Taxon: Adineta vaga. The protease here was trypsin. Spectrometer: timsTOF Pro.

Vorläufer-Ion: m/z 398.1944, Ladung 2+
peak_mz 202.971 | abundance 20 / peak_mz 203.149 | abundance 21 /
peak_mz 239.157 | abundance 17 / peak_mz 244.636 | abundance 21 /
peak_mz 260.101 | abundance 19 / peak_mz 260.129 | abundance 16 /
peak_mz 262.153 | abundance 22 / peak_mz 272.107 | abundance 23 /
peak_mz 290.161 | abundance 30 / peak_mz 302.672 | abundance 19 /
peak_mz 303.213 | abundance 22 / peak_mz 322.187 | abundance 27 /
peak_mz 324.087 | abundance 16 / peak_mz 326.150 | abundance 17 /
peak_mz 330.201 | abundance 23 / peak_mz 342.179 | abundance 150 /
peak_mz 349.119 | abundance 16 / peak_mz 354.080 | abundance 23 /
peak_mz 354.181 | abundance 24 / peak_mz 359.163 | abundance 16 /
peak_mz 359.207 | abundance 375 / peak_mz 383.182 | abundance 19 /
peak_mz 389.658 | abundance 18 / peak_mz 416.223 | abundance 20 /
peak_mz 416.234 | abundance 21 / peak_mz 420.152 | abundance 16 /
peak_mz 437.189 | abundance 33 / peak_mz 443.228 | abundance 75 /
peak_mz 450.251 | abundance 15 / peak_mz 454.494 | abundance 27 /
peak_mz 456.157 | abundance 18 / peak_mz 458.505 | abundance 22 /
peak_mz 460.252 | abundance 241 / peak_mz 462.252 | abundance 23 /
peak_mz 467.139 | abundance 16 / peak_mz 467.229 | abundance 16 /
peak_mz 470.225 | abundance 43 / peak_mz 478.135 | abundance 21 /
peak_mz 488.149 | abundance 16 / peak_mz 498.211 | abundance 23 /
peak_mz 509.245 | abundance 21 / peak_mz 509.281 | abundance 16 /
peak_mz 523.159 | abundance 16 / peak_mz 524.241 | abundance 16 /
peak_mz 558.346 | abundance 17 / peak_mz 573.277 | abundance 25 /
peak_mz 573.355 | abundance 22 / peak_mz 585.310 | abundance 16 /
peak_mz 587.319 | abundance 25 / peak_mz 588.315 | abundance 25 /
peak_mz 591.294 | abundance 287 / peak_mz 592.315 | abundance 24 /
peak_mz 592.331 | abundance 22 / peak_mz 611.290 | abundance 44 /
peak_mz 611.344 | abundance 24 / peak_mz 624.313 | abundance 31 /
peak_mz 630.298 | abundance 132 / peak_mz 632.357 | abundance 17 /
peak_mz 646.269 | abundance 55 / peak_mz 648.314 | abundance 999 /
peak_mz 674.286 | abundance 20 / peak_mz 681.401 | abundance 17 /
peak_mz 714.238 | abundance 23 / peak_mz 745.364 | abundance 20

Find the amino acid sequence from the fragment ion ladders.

With m/z 398.1944 and charge 2+, the precursor has a neutral mass of 794.374 Da.

We read the y series from the C-terminus, starting from water plus a proton (19.018):
y2 262.153: +243.135 = a gap that may be D + K, or R + S (this step gives no order)
y3 359.207: +97.054 = P
y4 460.252: +101.045 = T
y5 591.294: +131.042 = M
y6 648.314: +57.020 = G
The last y ion falls 147.07 short of MH+, which corresponds to F

Partial sequence: FGMTP[243.135 Da].

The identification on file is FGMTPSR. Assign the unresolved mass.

- SR: calculated 243.133, observed 243.135
Calculated mass 794.375 Da; observed 794.374 Da.

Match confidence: 99%
Assigned peaks:
- y_2, 262.15
- y_3-NH3, 342.18
- y_3, 359.21
- b_4, 437.19
- y_4-NH3, 443.23
- y_4, 460.25
- y_5-H2O, 573.28
- y_5, 591.29
- y_6-H2O, 630.30
- y_6, 648.31